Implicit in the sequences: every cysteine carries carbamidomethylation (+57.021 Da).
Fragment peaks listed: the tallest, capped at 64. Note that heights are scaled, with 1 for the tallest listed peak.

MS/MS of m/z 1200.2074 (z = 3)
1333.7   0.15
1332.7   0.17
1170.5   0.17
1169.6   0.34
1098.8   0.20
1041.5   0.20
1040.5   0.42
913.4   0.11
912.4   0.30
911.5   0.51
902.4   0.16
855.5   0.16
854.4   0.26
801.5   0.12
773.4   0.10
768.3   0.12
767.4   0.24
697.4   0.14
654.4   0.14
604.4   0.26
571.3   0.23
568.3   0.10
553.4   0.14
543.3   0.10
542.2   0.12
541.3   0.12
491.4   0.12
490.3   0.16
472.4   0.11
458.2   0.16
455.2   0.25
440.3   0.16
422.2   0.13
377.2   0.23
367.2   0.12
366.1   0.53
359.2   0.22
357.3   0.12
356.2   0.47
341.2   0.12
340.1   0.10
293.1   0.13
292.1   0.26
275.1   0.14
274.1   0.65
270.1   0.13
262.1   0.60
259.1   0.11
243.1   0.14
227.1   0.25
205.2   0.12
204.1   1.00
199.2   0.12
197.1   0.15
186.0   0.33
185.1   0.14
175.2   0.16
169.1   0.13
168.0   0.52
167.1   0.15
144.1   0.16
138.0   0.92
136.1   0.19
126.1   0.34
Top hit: ISSLAVTFS[Phospho]PQTEEPEEVLEYEEGSYNLDSR
Assignment confidence: 75%
Lower-ranked matches: ISSLAVTFSPQT[Phospho]EEPEEVLEYEEGSYNLDSR (10%); ISSLAVT[Phospho]FSPQTEEPEEVLEYEEGSYNLDSR (5%)
Peak annotations under the best match: 175.2 -> y1 | 262.1 -> y2 | 377.2 -> y3 | 490.3 -> y4 | 604.4 -> y5 | 767.4 -> y6 | 854.4 -> y7 | 911.5 -> y8 | 1040.5 -> y9 | 1169.6 -> y10 | 1332.7 -> y11 | 472.4 -> b5 | 571.3 -> b6 | 359.2 -> y3-H2O | 270.1 -> b3-H2O | 553.4 -> b6-H2O | 654.4 -> b7-H2O | 801.5 -> b8-H2O | 136.1 -> imm(Y) | 768.3 -> y6 iso1 | 855.5 -> y7 iso1 | 912.4 -> y8 iso1 | 1041.5 -> y9 iso1 | 1170.5 -> y10 iso1 | 1333.7 -> y11 iso1

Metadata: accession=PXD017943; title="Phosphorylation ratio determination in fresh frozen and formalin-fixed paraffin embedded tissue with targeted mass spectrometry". This sample is of Homo sapiens origin. Note that the instrument was Orbitrap Fusion Lumos. MS2 resolution: low (0.5 m/z tolerance).